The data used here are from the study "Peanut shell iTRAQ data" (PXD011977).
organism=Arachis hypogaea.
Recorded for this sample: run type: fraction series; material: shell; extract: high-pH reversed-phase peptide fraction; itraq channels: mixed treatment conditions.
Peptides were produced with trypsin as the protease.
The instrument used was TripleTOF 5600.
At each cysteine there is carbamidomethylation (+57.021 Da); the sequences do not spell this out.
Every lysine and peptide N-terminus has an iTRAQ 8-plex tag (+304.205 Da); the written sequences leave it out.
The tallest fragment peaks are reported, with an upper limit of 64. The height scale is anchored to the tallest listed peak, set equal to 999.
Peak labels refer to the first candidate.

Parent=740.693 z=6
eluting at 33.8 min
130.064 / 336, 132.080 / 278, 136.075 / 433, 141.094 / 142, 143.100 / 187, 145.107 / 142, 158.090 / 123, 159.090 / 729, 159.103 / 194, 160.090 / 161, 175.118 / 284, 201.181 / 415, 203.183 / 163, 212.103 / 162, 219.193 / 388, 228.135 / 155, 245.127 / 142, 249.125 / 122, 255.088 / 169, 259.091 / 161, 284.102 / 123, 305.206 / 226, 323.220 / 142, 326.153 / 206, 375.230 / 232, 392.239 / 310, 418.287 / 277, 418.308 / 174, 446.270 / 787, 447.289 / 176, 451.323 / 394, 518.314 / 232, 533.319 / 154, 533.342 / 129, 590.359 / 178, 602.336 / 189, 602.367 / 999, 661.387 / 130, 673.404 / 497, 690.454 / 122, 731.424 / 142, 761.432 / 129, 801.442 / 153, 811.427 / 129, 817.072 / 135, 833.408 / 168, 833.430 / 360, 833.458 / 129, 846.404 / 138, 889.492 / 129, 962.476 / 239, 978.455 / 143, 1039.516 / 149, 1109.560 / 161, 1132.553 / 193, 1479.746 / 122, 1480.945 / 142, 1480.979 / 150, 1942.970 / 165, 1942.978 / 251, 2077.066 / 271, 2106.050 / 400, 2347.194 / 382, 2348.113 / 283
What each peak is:
mz,ion
136.075,imm Y
158.090,y1-NH3
159.090,imm W
175.118,y1
228.135,internal AGV
245.127,y2-NH3
375.230,y3
446.270,y4
602.367,y6
673.404,y7
731.424,b4
833.430,y8
846.404,y15++
962.476,y9
1109.560,y10
2347.194,b18
Top hit: LNAQRPDNRIESEGGYIETWNPNNQEFECAGVALSR, 45% or LNAQRPDNRLESEGGYIETWNPNNQEFECAGVALSR, 45%
Mass alone cannot separate the I and L versions.
Precursor neutral mass: 4438.114 Da